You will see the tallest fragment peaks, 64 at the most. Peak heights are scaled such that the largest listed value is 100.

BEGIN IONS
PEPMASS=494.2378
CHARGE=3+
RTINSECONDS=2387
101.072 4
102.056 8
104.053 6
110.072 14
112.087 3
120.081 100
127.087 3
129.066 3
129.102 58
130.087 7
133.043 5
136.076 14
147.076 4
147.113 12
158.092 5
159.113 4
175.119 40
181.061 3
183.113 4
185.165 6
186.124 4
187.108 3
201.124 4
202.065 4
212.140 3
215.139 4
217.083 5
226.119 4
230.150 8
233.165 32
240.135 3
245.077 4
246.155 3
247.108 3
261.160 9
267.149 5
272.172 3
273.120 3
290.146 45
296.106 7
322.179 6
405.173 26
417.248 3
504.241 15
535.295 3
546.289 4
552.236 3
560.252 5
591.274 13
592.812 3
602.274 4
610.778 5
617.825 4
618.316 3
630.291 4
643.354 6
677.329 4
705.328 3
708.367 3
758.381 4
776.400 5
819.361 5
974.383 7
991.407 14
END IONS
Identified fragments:
112.087,Imm-R-NH3
120.081,Imm-F
158.092,y1-NH3
159.113,int SV-CO
175.119,y1
186.124,int KG
187.108,int SV
212.140,int TK-H2O
215.139,int LT
230.150,int TK
233.165,a2
261.160,b2
273.120,y2-NH3
290.146,y2
405.173,y3
504.241,y4
560.252,y10(2+)
591.274,y5
610.778,y11(2+)
758.381,b7-H2O
776.400,b7
819.361,y7
974.383,y9-NH3
991.407,y9
Candidate peptides: {"FLTKGDNNSVDDR": "almost certain, 99%"}
Formula: C61H97N19O24
Calculated monoisotopic mass: 1479.6954 Da
Precursor error: -2.6 ppm
Bond coverage: 10 of 12
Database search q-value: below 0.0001
Stretches of unproven order: F1-L2, G5-D6

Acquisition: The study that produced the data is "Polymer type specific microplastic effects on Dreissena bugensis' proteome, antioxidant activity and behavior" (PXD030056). This sample is of Dreissena rostriformis bugensis origin. Conditions of this sample: material: digestive gland. Proteins were subjected to digestion with trypsin. Acquisition instrument: Q Exactive HF-X.